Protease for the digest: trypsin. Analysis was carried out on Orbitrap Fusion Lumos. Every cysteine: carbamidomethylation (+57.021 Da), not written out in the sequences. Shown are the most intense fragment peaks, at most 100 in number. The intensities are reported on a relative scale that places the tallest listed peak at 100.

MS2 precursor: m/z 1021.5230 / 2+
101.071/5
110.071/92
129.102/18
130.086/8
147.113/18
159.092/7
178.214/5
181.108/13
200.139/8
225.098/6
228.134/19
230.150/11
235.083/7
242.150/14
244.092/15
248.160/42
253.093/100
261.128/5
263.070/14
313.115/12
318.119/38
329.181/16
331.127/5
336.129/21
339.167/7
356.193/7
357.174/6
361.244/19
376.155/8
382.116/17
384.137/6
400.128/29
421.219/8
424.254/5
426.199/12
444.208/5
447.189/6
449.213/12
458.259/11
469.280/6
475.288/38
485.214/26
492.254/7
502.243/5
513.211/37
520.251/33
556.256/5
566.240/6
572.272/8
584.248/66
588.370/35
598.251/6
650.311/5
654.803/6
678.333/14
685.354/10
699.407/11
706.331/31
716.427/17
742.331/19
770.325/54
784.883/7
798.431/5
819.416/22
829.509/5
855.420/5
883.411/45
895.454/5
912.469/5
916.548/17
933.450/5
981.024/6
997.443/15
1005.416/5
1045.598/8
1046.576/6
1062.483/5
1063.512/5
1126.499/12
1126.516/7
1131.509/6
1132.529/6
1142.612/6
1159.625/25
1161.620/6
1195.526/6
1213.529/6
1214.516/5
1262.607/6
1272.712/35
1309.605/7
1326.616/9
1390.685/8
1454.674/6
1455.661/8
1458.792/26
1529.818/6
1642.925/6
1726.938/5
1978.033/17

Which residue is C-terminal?
Residue: lysine (K).

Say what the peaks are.
m/z 147.113: y1
m/z 248.160: y2
m/z 361.244: y3
m/z 475.288: y4
m/z 588.370: y5
m/z 716.427: y6
m/z 829.509: y7
m/z 916.548: y8
m/z 1045.598: y9
m/z 1159.625: y10
m/z 1272.712: y11
m/z 1458.792: y12
m/z 1529.818: y13
m/z 1642.925: y14
m/z 253.093: b2
m/z 400.128: b3
m/z 513.211: b4
m/z 584.248: b5
m/z 770.325: b6
m/z 883.411: b7
m/z 997.443: b8
m/z 1126.499: b9
m/z 1213.529: b10
m/z 1326.616: b11
m/z 1454.674: b12
m/z 129.102: y1-18
m/z 130.086: y1-17
m/z 230.150: y2-18
m/z 458.259: y4-17
m/z 699.407: y6-17
m/z 1142.612: y10-17
m/z 235.083: b2-18
m/z 336.129: b3-64
m/z 382.116: b3-18
m/z 449.213: b4-64
m/z 520.251: b5-64
m/z 566.240: b5-18
m/z 706.331: b6-64
m/z 819.416: b7-64
m/z 933.450: b8-64
m/z 1195.526: b10-18
m/z 1262.607: b11-64
m/z 1309.605: b11-17
m/z 654.803: b11-18(2+)
m/z 225.098: a2
m/z 485.214: a4
m/z 556.256: a5
m/z 742.331: a6
m/z 855.420: a7
m/z 200.139: internal-IN-28
m/z 228.134: internal-IN
m/z 242.150: internal-LQ
m/z 244.092: internal-NE
m/z 261.128: internal-M[+15.9949]L
m/z 263.070: internal-DM[+15.9949]
m/z 313.115: internal-NES-18
m/z 329.181: internal-SLQ
m/z 331.127: internal-NES
m/z 339.167: internal-INE-18
m/z 356.193: internal-QLN
m/z 357.174: internal-INE
m/z 376.155: internal-DM[+15.9949]L
m/z 444.208: internal-INES
m/z 447.189: internal-DM[+15.9949]LA
m/z 101.071: imm(Q)
m/z 110.071: imm(H)
m/z 159.092: imm(W)

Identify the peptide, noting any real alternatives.
HDM[+15.9949]LAWINESLQLNLTK (confidence 0.99)

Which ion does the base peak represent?
Assignment for m/z 253.093: b2, i.e. the first 2 residues (HD), charge 1+.

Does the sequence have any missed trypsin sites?
None were missed.